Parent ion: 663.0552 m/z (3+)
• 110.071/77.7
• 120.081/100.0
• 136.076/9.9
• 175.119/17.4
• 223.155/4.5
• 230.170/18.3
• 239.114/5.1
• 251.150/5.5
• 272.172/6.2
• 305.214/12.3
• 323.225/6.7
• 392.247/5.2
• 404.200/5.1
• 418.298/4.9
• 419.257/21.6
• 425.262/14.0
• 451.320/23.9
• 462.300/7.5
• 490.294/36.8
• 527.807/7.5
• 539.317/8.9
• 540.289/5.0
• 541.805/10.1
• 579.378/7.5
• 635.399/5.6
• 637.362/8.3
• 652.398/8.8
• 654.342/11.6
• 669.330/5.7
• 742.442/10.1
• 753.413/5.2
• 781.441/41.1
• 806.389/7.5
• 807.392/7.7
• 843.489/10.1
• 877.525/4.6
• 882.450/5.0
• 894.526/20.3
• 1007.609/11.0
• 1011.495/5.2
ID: [+304.2071]-SFLEILHTYQK[+304.2071] (99%)
Chemical formula: C81[13C]14H149N17[15N]4O24; Calculated monoisotopic mass: 1986.1435 Da; Precursor error: +0.1 ppm; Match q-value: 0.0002; Source protein: Paired amphipathic helix protein Sin3b (SIN3B, O75182)
Fragment assignments:
451.320: y1
579.378: y2
742.442: y3
843.489: y4
392.247: b1
539.317: b2
652.398: b3
781.441: b4
894.526: b5
1007.609: b6
223.155: int(LH-CO)
239.114: int(HT)
251.150: int(LH)
110.071: immonium H
120.081: immonium F
136.076: immonium Y
305.214: intact tag

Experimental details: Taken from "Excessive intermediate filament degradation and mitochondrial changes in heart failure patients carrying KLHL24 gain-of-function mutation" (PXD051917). The sample was taken from Homo sapiens. Proteolysis: trypsin. Run on Orbitrap Exploris 480, fragmented with HCD.